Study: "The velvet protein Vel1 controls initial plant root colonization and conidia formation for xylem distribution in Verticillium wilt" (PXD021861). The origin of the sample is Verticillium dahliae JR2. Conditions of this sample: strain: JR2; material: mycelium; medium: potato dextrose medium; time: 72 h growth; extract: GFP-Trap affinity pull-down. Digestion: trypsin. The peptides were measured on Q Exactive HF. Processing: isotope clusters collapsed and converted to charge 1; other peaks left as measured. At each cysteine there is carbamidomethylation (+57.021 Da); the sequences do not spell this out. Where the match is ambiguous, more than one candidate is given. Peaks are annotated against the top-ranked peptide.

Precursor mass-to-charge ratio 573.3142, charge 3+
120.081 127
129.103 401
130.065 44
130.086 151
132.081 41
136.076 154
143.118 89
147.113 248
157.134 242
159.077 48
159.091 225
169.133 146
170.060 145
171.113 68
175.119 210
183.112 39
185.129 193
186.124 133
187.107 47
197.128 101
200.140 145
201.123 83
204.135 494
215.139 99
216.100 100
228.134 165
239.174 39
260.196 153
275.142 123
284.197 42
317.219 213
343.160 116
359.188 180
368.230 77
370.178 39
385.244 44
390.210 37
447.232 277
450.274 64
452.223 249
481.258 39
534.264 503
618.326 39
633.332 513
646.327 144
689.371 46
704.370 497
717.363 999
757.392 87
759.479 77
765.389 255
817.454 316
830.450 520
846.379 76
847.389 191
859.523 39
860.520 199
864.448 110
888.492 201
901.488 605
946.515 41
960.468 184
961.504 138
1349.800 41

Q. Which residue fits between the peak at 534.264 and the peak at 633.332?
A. The match is valine (V): gap 99.068, residue mass 99.068.

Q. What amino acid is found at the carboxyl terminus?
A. Arginine, R.

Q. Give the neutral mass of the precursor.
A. 1716.921 Da. Working: subtract the proton mass 1.00728 from the m/z, then multiply by 3.

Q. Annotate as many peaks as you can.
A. y1+ at 175.119, y4+ at 390.210, y5+ at 447.232, y6+ at 534.264, y7+ at 633.332, y8+ at 704.370, y9+ at 817.454, y10+ at 888.492, b5+ at 452.223, b6++ at 275.142, b7+ at 646.327, b8+ at 717.363, b8++ at 359.188, b9+ at 830.450, b10+ at 901.488, a8+ at 689.371, internal GL-CO at 143.118, internal AI-CO at 157.134, internal AS at 159.077, internal GL at 171.113, internal AI at 185.129, internal VS at 187.107, internal GGL at 228.134, internal LAV at 284.197, internal PPAIA at 450.274

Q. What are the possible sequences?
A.
#1 HSGGLPPAIALAVSGGASR	secure, 99%